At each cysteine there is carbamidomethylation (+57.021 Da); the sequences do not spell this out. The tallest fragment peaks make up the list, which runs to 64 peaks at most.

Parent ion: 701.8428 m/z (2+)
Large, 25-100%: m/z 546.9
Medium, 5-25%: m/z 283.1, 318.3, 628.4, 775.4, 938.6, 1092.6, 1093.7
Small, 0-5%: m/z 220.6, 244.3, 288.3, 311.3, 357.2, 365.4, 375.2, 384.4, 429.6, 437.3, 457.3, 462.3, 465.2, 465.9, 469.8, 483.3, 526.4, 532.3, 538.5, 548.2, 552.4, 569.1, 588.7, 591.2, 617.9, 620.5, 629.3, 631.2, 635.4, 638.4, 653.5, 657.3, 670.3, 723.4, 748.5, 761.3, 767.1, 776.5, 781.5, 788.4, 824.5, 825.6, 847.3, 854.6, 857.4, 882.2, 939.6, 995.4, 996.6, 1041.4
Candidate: YFPGYFPNELR [near certain]
Modified residues: none; Chemical formula: C69H91N15O17; Calculated mass: 1401.6717 Da; Explained intensity: 67%; Bond coverage: 4 of 10; Specificity: one end was not made by the enzyme
Explained peaks: y2 +LR (288.3) | y7 (938.6) | y9 +PG (1092.6) | y9^2 (546.9) | y10^2 +F (620.5) | a2 (283.1) | a4 (437.3) | y5 or b5 (628.4) | y6 or b6 (775.4) | y7 iso1 (939.6) | y9 iso1 (1093.7)

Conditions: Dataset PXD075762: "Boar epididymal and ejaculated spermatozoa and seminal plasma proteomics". Species sampled: Sus scrofa domesticus. Experimental condition: strain: Pietrain; material: epididymal spermatozoa; health: mature fertile; fraction: gel band 15; extract: SDS extraction, SDS-PAGE in-gel tryptic digest. The digestion used trypsin. Run on LTQ Orbitrap Velos, fragmented with CID. Fragment masses are of low resolution, good to about 0.5 m/z.